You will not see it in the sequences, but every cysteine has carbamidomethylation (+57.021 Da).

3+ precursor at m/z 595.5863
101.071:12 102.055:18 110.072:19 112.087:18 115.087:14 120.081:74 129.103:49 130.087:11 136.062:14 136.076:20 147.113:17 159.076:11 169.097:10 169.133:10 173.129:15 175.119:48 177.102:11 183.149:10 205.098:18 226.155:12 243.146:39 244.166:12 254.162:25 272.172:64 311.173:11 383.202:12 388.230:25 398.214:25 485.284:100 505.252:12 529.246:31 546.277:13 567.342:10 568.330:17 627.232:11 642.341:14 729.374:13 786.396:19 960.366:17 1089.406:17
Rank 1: RPEYDS(ph)DDELPGGVR - 0.99
Calculated mass: 1783.7414 Da; Mass error: -2.4 ppm; Explained intensity: 42%; Bond coverage: 5 of 14; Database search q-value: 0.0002; Species: Neurospora crassa; Order not shown by the fragments: R1-P2, Y4-L10, G12-V14
Fragment assignments:
101.071 12 n/a
102.055 18 Imm-E
110.072 19 n/a
112.087 18 Imm-R-NH3
115.087 14 n/a
120.081 74 n/a
129.103 49 n/a
130.087 11 n/a
136.062 14 n/a
136.076 20 Imm-Y
147.113 17 n/a
159.076 11 n/a
169.097 10 n/a
169.133 10 n/a
173.129 15 n/a
175.119 48 y(1)
177.102 11 n/a
183.149 10 n/a
205.098 18 n/a
226.155 12 n/a
243.146 39 y(5)^2+
244.166 12 n/a
254.162 25 b(2)
272.172 64 n/a
311.173 11 int(PGGV)
383.202 12 b(3)
388.230 25 y(4)
398.214 25 n/a
485.284 100 y(5)
505.252 12 n/a
529.246 31 b(4)-NH3
546.277 13 n/a
567.342 10 n/a
568.330 17 n/a
627.232 11 n/a
642.341 14 n/a
729.374 13 n/a
786.396 19 n/a
960.366 17 b(8)-H3PO4
1089.406 17 b(9)-H3PO4

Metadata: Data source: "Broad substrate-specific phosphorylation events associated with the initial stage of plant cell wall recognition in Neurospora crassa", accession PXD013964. Sample from Neurospora crassa. Proteins were cut into peptides with trypsin. Instrument for these spectra: Q Exactive.